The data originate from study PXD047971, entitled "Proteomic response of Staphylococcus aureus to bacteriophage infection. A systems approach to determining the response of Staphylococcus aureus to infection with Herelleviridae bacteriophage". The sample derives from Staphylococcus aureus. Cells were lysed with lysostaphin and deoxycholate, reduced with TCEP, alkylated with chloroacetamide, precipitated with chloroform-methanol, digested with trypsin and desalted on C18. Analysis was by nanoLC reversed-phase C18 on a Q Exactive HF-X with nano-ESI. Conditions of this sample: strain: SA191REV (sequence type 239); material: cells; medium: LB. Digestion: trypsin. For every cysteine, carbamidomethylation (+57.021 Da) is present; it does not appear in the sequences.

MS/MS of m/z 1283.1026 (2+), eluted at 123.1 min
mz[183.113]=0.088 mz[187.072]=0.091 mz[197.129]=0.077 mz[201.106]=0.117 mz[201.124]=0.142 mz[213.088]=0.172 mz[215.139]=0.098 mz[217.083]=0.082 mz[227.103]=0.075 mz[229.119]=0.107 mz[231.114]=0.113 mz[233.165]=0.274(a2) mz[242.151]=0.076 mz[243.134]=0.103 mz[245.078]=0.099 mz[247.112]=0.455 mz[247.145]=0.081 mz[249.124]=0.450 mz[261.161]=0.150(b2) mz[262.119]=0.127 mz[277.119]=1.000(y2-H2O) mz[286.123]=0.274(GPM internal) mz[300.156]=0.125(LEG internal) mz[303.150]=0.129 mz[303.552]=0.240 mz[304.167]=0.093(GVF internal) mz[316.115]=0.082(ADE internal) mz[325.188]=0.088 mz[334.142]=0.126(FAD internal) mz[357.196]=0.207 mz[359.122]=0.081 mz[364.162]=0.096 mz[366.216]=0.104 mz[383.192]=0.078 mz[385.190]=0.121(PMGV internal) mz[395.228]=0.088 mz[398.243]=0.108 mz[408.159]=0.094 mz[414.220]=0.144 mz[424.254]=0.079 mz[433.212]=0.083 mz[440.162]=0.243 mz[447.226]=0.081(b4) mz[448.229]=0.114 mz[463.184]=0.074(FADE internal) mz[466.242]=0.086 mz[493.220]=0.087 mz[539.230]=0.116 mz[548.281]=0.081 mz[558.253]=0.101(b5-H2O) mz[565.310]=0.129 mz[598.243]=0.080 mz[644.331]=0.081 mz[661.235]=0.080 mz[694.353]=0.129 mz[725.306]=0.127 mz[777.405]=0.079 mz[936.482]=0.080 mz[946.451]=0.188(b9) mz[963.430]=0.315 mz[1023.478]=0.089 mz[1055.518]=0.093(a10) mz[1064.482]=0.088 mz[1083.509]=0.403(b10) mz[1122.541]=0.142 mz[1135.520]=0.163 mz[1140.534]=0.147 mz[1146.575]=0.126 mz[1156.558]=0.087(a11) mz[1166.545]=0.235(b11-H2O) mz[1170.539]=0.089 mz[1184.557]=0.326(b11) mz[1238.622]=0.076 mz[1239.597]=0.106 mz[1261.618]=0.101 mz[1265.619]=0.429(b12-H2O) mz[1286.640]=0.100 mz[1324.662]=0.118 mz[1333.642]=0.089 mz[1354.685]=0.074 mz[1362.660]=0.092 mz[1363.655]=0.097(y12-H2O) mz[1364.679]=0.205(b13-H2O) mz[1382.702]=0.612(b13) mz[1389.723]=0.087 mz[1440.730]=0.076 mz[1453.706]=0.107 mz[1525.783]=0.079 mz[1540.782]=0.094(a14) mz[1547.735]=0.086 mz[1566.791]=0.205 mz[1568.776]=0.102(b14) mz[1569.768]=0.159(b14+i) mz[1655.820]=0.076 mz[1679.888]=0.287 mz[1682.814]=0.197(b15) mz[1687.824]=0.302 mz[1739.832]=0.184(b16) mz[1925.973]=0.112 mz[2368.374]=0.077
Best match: LFADELEGAHTVVWNGPMGVFEF (confidence 0.90)
Modifications: none | Monoisotopic mass: 2564.2046 Da | Explained intensity: 39% | Backbone bonds with an ion: 9 of 22 | Neutral mass: 2564.191 Da | Specificity: one end was not made by the enzyme | Residues the ladder does not order: L1-F2, A3-D4, E5-A9, P17-F23